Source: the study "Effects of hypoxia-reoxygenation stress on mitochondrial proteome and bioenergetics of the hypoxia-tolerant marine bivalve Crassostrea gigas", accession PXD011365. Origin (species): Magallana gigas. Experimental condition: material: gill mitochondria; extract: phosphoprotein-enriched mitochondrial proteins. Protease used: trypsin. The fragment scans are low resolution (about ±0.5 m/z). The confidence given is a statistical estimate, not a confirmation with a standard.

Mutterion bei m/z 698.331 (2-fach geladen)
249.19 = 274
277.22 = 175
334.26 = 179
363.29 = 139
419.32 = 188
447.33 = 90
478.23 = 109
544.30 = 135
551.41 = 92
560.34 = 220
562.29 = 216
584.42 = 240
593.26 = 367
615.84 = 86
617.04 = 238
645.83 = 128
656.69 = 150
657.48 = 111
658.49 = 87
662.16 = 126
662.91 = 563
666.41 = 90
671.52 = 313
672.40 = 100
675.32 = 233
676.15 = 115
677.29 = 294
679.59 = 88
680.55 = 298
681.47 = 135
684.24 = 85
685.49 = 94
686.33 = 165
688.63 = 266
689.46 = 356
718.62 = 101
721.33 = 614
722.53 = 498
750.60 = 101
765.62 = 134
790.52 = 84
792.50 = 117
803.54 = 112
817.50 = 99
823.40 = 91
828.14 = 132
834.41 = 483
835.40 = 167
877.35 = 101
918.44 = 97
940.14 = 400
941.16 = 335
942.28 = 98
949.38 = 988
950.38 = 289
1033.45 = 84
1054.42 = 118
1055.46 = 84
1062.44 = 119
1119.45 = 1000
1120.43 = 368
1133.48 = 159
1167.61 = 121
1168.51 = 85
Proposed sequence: YLGLDIQDDMGR 0.99
Modifications: none; Molecular formula: C59H94N16O21S; Calculated mass: 1394.6500 Da; Intensity explained: 54%; Backbone bonds with an ion: 9 of 11; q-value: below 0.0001; Residues whose order the peaks leave open: M10-R12
Fragment assignments: 1119.45 -> y10+ | 949.38 -> y8+ | 721.33 -> y6+ | 834.41 -> y7+ | 1120.43 -> y10+ 13C | 593.26 -> y5+ | 689.46 -> prec-H2O++ | 950.38 -> y8+ 13C | 249.19 -> a2+ | 617.04 -> y11++ | 675.32 -> b6+ | 560.34 -> y10++ | 562.29 -> b5+ | 419.32 -> a4+ | 334.26 -> b3+ | 277.22 -> b2+ | 835.40 -> y7+ 13C | 363.29 -> y3+ | 544.30 -> b5-H2O+ | 1062.44 -> y9+ | 676.15 -> b6+ 13C | 803.54 -> b7+ | 478.23 -> y4+ | 918.44 -> b8+ | 447.33 -> b4+ | 1033.45 -> b9+